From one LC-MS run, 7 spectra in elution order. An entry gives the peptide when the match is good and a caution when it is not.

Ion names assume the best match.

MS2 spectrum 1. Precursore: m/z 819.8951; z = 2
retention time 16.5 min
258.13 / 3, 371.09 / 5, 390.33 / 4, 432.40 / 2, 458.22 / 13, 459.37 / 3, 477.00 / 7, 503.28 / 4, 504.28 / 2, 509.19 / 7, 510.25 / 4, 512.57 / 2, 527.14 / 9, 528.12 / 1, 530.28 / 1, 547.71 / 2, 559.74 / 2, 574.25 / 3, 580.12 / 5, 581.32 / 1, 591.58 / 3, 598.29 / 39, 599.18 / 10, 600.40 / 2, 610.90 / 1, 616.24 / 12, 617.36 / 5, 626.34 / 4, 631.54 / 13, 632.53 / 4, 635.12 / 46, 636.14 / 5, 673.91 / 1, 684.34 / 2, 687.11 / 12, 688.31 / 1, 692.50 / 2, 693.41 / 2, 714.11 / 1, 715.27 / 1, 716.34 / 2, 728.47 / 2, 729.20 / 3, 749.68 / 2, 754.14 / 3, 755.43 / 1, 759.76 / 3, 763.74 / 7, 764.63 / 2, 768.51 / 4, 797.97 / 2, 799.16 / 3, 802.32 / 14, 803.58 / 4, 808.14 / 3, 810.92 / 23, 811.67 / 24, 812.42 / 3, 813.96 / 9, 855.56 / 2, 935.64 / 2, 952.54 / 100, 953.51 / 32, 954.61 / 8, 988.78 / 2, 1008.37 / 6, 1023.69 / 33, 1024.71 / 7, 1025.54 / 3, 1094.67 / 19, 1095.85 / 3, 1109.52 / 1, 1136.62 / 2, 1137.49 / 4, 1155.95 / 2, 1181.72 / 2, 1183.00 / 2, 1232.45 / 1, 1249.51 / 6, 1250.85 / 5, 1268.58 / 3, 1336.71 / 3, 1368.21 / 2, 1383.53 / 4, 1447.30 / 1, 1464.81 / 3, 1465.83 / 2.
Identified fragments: 390.33 y3 +SQR | 503.28 y4 +L | 631.54 y5 +Q | 768.51 y6 +H | 855.56 y7 +S | 952.54 y8 +P | 477.00 y8++ | 1023.69 y9 +A | 1094.67 y10 +A | 1268.58 y12 +SS | 635.12 y12++ | 1383.53 y13 +D | 692.50 y13++ | 371.09 b4 | 458.22 b5 +S | 616.24 b7 +SA | 687.11 b8 +A | 1008.37 b11 +PSH | 1136.62 b12 +Q | 1249.51 b13 +L | 1336.71 b14 +S | 1464.81 b15 +Q | 527.14 b6-H2O | 598.29 b7-H2O | 810.92 p-H2O++ | 459.37 b5 13C | 528.12 b6-H2O 13C | 599.18 b7-H2O 13C | 617.36 b7 13C | 632.53 y5 13C | 953.51 y8 13C | 1024.71 y9 13C | 1095.85 y10 13C | 1465.83 b15 13C
Ranking:
1. [Acetyl]-AAADSSAAPSHQLSQR | confident, 99%
Formula: C66H107N23O26; Matched intensity: 71%; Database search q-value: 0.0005; Observed mass: 1637.776 Da; Order not fixed by the main ion series: A1-A3

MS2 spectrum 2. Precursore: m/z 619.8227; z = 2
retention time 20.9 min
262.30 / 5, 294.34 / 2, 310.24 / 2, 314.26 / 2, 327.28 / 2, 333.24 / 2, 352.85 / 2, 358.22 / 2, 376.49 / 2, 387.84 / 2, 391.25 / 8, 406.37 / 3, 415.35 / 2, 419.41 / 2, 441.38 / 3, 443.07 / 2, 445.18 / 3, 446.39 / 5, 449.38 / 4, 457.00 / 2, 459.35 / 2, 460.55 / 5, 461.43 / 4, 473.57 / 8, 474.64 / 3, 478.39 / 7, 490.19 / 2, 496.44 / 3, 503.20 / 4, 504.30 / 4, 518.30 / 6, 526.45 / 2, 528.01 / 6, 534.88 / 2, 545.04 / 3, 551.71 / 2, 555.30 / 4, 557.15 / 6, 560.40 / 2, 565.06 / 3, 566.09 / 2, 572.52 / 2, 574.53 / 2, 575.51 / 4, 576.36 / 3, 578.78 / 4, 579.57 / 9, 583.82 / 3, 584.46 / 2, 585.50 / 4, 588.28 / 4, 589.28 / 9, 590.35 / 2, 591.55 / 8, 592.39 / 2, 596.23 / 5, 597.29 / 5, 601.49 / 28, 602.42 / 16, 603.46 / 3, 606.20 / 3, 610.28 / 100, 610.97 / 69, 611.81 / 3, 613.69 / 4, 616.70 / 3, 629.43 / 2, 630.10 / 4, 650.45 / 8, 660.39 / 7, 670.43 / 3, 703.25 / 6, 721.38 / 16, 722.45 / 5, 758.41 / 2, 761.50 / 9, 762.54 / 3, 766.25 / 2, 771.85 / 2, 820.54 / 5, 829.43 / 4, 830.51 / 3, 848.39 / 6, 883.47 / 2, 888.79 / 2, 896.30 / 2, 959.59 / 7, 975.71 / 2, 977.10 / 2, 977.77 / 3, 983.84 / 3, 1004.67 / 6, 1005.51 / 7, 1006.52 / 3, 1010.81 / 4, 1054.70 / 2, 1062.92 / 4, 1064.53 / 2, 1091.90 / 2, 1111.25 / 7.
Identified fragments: 262.30 y2 +SR | 391.25 y3 +E | 478.39 y4 +S | 579.57 y5 +T | 650.45 y6 +A | 721.38 y7 +A | 419.41 b4 | 518.30 b5 +V | 589.28 b6 +A | 660.39 b7 +A | 761.50 b8 +T | 848.39 b9 +S | 1064.53 b11 +ES | 959.59 b10-H2O | 610.97 p-H2O++ | 590.35 b6 13C | 722.45 y7 13C | 762.54 b8 13C
Ranking:
1. LAAYVAATSESR | confident, 99%
Formula: C53H87N15O19; Matched intensity: 31%; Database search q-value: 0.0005; Observed mass: 1237.631 Da; Order not fixed by the main ion series: L1-Y4

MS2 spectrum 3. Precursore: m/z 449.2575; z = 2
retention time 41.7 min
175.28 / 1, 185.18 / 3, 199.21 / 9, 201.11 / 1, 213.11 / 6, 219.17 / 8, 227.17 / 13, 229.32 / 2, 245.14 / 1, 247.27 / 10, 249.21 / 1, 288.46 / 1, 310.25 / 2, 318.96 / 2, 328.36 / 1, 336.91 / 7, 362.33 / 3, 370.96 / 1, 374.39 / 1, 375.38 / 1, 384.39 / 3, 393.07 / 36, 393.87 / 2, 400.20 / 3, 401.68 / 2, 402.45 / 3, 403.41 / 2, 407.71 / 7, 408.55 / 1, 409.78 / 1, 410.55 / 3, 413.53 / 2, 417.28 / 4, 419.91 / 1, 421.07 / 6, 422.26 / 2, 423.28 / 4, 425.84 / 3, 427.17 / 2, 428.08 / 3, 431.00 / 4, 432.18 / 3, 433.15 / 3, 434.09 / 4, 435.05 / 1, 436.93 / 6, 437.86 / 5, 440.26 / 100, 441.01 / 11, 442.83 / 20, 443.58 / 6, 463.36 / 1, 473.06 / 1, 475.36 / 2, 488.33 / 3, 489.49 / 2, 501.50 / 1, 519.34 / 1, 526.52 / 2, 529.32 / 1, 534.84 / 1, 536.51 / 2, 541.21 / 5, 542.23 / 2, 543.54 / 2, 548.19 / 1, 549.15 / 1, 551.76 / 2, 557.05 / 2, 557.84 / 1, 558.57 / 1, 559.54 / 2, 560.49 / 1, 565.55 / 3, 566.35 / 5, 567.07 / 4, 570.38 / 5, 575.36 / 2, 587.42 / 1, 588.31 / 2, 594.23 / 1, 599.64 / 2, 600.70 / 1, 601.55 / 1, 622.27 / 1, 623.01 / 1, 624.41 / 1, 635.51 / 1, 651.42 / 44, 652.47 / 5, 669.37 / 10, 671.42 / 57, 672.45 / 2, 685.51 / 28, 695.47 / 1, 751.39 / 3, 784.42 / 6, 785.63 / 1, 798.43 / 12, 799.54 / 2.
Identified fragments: nothing assigned
Ranking: unknown
Observed mass: 896.500 Da

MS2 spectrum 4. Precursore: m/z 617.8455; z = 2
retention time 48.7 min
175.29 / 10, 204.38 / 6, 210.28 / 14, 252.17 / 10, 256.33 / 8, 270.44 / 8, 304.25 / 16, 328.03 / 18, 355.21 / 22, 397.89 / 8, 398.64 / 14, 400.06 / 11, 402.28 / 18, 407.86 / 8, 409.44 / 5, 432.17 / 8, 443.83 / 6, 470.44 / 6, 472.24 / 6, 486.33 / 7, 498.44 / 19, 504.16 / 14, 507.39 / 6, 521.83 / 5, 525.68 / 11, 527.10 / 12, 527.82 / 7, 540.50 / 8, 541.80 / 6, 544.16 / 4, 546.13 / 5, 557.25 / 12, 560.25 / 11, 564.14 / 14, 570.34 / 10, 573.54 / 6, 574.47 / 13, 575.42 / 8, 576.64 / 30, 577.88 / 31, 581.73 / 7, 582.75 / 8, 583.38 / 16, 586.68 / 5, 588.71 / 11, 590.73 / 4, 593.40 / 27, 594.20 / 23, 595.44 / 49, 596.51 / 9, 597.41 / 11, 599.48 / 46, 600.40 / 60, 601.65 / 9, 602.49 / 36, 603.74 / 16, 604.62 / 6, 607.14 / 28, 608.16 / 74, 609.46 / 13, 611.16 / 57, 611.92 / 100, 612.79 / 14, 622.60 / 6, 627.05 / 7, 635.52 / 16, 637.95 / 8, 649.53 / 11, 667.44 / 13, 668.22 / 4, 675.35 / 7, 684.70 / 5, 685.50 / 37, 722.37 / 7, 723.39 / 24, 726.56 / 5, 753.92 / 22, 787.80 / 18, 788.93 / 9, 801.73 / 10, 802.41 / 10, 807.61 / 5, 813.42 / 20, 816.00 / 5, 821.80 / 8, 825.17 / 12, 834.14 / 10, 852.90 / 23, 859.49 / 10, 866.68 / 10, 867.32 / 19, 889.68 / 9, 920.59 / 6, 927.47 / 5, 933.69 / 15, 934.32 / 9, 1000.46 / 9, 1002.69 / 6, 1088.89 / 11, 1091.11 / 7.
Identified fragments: nothing assigned
Ranking: no confident match
Observed mass: 1233.676 Da

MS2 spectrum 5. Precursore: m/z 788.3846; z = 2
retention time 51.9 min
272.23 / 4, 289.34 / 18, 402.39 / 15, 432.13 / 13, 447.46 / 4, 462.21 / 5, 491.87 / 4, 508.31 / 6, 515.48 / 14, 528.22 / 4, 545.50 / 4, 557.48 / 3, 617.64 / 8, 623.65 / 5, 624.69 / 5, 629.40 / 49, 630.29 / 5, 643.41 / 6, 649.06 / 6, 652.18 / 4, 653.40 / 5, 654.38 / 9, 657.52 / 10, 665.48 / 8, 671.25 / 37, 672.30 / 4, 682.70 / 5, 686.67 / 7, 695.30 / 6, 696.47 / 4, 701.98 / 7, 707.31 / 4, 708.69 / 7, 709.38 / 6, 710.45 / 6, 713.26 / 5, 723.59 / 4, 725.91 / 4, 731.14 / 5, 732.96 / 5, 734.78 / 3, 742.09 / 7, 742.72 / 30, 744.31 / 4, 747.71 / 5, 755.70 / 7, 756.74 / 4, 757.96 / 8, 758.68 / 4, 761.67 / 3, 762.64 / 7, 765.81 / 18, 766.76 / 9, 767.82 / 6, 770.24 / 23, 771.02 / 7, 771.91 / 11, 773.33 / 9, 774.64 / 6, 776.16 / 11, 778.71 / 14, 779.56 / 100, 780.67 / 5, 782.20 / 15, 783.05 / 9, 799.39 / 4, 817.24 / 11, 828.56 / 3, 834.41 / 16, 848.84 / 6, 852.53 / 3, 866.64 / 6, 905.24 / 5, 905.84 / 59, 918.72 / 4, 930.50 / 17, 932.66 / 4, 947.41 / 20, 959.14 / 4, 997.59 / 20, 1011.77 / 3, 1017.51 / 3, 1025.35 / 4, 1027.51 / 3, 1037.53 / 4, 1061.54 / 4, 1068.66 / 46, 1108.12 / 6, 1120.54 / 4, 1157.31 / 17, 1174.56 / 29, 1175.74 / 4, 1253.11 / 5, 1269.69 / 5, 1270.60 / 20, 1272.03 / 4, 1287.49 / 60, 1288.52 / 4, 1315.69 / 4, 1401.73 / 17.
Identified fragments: 289.34 y2 +NR | 402.39 y3 +L | 515.48 y4 +L | 629.40 y5 +N | 742.72 y6 +I | 905.84 y7 +Y | 1068.66 y8 +Y | 657.52 y10++ +NM | 508.31 b4 | 671.25 b5 +Y | 834.41 b6 +Y | 947.41 b7 +I | 1061.54 b8 +N | 1174.56 b9 +L | 1287.49 b10 +L | 1401.73 b11 +N | 272.23 y2-NH3 | 653.40 b5-H2O | 654.38 b5-NH3 | 817.24 b6-NH3 | 930.50 b7-NH3 | 1269.69 b10-H2O | 1270.60 b10-NH3 | 643.41 a5 | 779.56 p-H2O++ | 630.29 y5 13C | 672.30 b5 13C | 1175.74 b9 13C | 1288.52 b10 13C
Ranking:
1. FDNMYYINLLNR | confident, 99%
Formula: C72H106N18O20S; Matched intensity: 58%; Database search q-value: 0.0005; Observed mass: 1574.755 Da; Order not fixed by the main ion series: F1-D2, N3-M4

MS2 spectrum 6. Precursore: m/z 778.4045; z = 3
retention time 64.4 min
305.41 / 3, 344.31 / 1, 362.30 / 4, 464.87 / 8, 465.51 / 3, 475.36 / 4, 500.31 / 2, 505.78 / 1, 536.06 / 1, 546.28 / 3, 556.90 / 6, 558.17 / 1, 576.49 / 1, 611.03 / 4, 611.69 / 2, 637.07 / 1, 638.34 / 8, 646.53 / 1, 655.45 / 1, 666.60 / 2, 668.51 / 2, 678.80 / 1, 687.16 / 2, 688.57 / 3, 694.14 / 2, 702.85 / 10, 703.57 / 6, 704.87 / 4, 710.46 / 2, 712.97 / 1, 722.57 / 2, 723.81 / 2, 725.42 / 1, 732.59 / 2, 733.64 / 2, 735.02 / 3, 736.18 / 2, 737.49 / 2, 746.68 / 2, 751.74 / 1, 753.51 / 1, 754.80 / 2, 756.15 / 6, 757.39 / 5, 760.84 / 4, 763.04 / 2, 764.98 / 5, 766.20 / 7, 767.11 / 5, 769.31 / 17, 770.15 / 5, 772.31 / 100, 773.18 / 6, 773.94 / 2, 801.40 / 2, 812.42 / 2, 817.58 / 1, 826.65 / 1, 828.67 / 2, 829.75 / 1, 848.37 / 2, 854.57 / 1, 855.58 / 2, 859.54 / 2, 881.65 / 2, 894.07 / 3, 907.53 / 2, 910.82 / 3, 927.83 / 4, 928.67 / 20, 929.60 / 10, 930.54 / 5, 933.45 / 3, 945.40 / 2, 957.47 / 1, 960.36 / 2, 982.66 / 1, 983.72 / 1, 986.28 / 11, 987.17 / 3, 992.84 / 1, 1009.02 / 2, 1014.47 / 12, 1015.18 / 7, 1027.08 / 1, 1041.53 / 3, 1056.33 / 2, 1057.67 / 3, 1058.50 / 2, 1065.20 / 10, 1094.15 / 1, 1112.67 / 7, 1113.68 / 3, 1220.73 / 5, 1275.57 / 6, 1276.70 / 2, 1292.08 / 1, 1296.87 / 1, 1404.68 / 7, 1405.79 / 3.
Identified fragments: nothing assigned
Ranking: unidentified
Observed mass: 2332.192 Da

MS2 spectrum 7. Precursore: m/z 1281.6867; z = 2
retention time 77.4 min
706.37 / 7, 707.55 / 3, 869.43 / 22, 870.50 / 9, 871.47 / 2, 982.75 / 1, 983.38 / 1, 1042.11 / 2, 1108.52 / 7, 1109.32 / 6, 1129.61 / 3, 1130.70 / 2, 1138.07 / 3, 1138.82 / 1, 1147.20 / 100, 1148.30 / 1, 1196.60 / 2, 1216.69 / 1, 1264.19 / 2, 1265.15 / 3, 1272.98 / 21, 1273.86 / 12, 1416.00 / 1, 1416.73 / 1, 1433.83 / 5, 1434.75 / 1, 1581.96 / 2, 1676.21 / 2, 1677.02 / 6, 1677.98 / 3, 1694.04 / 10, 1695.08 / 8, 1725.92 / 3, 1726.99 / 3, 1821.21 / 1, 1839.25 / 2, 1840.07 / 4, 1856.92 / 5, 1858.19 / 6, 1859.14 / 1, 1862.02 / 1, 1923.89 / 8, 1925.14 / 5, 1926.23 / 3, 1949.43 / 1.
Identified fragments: 706.37 y6 | 869.43 y7 +Y | 1129.61 y9 +FI | 1725.92 y14 | 1923.89 y16 +PT | 1196.60 y21++ | 1433.83 b14 | 1694.04 b16 +FI | 1856.92 b17 +Y | 1416.73 b14-NH3 | 1677.02 b16-NH3 | 1840.07 b17-NH3 | 1272.98 p-H2O++ | 707.55 y6 13C | 870.50 y7 13C | 1130.70 y9 13C | 1434.75 b14 13C | 1677.98 b16-NH3 13C | 1695.08 b16 13C | 1726.99 y14 13C
Ranking:
1. NGVPIGTPTPLSWLFIYPEGIYK | probable, 90%
Formula: C125H184N26O32; Matched intensity: 43%; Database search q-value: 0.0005; Observed mass: 2561.359 Da; Order not fixed by the main ion series: N1-G2, V3-T7, P8-T9, P10-L14, F15-I16, P18-K23

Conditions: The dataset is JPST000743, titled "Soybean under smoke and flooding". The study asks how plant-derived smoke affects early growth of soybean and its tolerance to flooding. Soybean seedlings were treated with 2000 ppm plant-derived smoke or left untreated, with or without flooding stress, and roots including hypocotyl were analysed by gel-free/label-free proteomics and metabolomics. Conditions of this sample: organism: Glycine max. Proteolysis: trypsin. Measured on LTQ Orbitrap. MS2 resolution: low (0.5 m/z tolerance).